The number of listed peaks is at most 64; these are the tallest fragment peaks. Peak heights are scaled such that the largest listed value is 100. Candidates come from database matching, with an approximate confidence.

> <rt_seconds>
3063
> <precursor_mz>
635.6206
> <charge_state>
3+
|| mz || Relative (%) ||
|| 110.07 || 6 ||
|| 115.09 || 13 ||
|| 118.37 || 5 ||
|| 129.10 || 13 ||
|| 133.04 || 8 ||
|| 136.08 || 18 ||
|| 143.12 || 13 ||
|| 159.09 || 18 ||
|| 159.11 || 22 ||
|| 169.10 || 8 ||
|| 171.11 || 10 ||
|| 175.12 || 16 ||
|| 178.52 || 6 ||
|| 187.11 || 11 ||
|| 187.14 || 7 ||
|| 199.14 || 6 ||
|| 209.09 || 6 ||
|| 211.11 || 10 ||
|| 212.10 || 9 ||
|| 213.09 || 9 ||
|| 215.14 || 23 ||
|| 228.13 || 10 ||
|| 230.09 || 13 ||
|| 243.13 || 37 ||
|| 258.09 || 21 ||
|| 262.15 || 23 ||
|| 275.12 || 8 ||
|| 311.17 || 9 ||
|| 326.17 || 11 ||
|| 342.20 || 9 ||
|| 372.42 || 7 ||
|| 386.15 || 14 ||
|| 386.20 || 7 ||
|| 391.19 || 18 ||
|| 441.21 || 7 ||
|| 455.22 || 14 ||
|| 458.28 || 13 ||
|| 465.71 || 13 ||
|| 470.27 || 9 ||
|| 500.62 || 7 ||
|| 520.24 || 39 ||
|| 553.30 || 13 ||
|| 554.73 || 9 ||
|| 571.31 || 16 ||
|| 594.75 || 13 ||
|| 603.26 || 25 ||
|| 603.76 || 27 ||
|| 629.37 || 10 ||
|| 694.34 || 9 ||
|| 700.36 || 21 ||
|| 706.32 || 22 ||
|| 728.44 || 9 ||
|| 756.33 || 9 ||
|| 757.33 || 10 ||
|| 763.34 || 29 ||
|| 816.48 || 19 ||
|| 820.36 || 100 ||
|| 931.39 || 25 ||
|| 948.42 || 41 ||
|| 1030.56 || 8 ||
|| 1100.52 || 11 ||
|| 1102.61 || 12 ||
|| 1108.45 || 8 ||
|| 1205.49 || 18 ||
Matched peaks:
- 175.12: y1 +R
- 262.15: y2 +S
- 391.19: y3 +E
- 520.24: y4 +E
- 706.32: y5 +W
- 763.34: y6 +G
- 820.36: y7 +G
- 948.42: y8 +Q
- 1108.45: y9 +C[Carbamidomethyl]
- 554.73: y9++
- 1205.49: y10 +P
- 603.26: y10++
- 243.13: b2 +IE
- 342.20: b3 +V
- 470.27: b4 +Q
- 571.31: b5 +T
- 700.36: b6 +E
- 931.39: y8-NH3
- 465.71: y8-H2O++
- 594.75: y10-NH3++
- 553.30: b5-H2O
- 215.14: a2
- 228.13: int. VQ
- 230.09: int. PC[Carbamidomethyl]-CO
- 258.09: int. PC[Carbamidomethyl]
- 386.15: int. PC[Carbamidomethyl]Q
- 133.04: immonium C(cam)
- 159.09: immonium W
- 603.76: y10++ isotope
First choice: IEVQTEPC[Carbamidomethyl]QGGWEESR
Conf.: firm
Modified residues: carbamidomethylation on C8
Molecular formula: C79H121N23O30S
Intensity explained: 64%
Backbone bonds with an ion: 14 of 15
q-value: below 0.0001
Taxon: Toxoplasma gondii
Residues the ladder does not order: I1-E2

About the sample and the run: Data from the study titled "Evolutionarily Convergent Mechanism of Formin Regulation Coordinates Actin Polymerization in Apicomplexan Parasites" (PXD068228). Derived from Toxoplasma gondii ME49. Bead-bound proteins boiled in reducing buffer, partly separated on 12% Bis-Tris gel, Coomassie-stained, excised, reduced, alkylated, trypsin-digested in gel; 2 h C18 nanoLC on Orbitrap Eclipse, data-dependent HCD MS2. Sample details: strain: ME49; extract: in-gel tryptic digest. Digestion enzyme: trypsin. Instrument | Orbitrap Eclipse.